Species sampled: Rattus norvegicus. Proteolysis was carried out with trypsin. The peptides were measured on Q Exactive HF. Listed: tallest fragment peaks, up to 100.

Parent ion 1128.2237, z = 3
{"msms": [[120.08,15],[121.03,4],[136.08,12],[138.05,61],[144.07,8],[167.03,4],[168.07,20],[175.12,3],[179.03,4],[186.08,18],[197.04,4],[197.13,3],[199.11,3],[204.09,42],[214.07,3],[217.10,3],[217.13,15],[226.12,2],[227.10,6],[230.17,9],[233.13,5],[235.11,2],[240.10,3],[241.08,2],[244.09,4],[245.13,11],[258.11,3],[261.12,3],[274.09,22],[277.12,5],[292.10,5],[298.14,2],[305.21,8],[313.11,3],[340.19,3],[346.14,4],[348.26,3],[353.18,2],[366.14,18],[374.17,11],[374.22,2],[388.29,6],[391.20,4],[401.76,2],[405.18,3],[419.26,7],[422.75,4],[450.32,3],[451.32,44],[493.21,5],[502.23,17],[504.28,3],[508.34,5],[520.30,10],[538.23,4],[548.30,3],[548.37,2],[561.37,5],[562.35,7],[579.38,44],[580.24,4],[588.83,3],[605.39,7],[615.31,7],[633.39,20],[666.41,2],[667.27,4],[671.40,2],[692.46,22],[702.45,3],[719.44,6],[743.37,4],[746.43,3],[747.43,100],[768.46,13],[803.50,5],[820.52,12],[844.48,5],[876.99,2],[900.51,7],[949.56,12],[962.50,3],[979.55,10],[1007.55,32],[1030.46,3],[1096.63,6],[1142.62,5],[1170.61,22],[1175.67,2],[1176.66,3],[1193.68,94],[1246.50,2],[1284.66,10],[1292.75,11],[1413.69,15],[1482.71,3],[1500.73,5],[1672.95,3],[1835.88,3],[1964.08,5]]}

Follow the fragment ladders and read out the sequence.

From precursor m/z 1128.2237 and charge 3+, the neutral mass comes to 3381.649 Da.

y ions in order from the C-terminus, measured from water plus a proton (19.018):
y1 451.32: +432.30 = K(+304.21)
y2 579.38: +128.06 = Q
y3 692.46: +113.08 = L/I
y4 820.52: +128.06 = Q
y5 949.56: +129.04 = E
y6 1096.63: +147.07 = F
y7 1193.68: +97.05 = P
y8 1292.75: +99.07 = V
What remains between the final y ion and the whole peptide (MH+)? 2089.91 = a gap (residues unknown)

With a proton (1.007) as the starting point, the b ladder from the N-terminus reads:
b1 419.26: +418.25 = N with the terminal +304.21
b2 520.30: +101.04 = T
b3 633.39: +113.09 = L/I
b4 747.43: +114.04 = N
b5 844.48: +97.05 = P
b6 1007.55: +163.07 = Y
b7 1170.61: +163.06 = Y
b8 1284.66: +114.05 = N
b9 1413.69: +129.03 = E
b10 1500.73: +87.04 = S

Between the cleavages of b 1500.73 and y 1292.75, by the precursor mass: 590.18 = a gap (residues unknown)

Combined: (+304.21)-NTLNPYYNES{590.18}VPFEQLQK(+304.21). These steps give only the mass of each gap. Each L may be isoleucine.

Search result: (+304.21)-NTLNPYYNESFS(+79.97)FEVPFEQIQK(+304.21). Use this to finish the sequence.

590.18 = FS(+79.97)FE (calculated 590.178)
Total: 3381.646 Da calculated, 3381.649 Da from the precursor.

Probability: 0.95
Peak identities: 120.08 imm(F); 136.08 imm(Y); 197.13 internal VP; 217.10 internal SF-H2O; 217.13 internal PF-CO; 233.13 internal PY-CO; 235.11 internal SF; 240.10 internal EQ-H2O; 244.09 internal NE; 245.13 internal PF; 258.11 internal EQ; 261.12 internal PY; 277.12 internal FE; 305.21 cleaved tag; 374.17 internal PFE; 405.18 internal FEQ; 419.26 b1; 451.32 y1; 502.23 internal PFEQ; 520.30 b2; 538.23 internal NPYY; 561.37 y2-H2O; 562.35 y2-NH3; 579.38 y2; 588.83 y7-NH3++; 605.39 a3; 615.31 internal PFEQI; 633.39 b3; 667.27 internal PYYNE; 692.46 y3; 719.44 a4; 743.37 internal PFEQIQ; 747.43 b4; 803.50 y4-NH3; 820.52 y4; 844.48 b5; 949.56 y5; 979.55 a6; 1007.55 b6; 1096.63 y6; 1142.62 a7; 1170.61 b7; 1175.67 y7-H2O; 1176.66 y7-NH3; 1193.68 y7; 1284.66 b8; 1292.75 y8; 1413.69 b9; 1482.71 y21++; 1500.73 b10